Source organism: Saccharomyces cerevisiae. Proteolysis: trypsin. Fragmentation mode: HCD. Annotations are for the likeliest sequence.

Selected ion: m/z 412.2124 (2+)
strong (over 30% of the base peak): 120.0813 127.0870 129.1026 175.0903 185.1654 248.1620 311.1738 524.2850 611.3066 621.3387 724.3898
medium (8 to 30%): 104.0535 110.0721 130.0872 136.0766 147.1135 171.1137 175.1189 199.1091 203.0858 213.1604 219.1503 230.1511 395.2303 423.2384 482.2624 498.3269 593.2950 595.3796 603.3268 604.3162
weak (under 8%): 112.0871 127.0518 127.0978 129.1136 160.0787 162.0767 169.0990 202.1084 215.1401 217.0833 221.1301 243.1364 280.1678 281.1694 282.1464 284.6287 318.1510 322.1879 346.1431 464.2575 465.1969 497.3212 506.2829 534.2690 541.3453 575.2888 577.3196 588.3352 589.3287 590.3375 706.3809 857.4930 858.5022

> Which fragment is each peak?
175.1189 is y1 +R | 322.1879 is y2 +F | 423.2384 is y3 +T | 524.2850 is y4 +T | 621.3387 is y5 +P | 311.1738 is y5²⁺ | 203.0858 is b2 +AM | 603.3268 is y5-H2O | 604.3162 is y5-NH3 | 175.0903 is a2 | 104.0535 is Imm-M | 112.0871 is Imm-R-NH3 | 120.0813 is Imm-F | 129.1136 is Imm-R

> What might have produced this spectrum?
AMPTTFR
Match probability: 98%

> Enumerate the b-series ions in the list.
b2.

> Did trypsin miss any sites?
Count: 0.